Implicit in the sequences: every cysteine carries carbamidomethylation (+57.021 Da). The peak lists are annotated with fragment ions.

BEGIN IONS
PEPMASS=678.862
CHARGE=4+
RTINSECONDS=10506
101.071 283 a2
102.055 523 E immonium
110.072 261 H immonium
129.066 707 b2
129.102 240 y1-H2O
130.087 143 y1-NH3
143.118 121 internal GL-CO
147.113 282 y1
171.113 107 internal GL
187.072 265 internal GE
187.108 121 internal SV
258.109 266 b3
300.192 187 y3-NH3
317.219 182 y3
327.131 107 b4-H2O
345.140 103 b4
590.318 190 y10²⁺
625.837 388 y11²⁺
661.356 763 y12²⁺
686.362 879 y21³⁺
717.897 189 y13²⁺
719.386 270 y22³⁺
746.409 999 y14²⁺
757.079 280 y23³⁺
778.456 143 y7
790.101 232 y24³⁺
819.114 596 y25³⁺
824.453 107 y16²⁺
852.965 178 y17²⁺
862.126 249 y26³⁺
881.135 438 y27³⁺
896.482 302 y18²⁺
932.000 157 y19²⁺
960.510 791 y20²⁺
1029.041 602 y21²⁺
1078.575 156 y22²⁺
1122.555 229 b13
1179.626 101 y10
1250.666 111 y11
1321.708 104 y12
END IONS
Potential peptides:
  AGESVLVHGASGGVGLAACQIARAYGLK	0.99
Modifications: only the fixed ones
Matched intensity: 100%
Bonds covered: 21 of 27
Source protein: Quinone oxidoreductase (CRYZ, Q08257)
Organism: Homo sapiens
Neutral mass: 2711.419 Da
Residues whose order the peaks leave open: C19-I21, A22-Y25, G26-L27

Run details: The material is from Homo sapiens. Experimental condition: method: Q Exactive, LC-MS/MS. The peptides come from proteins digested with trypsin. Fragmentation: HCD.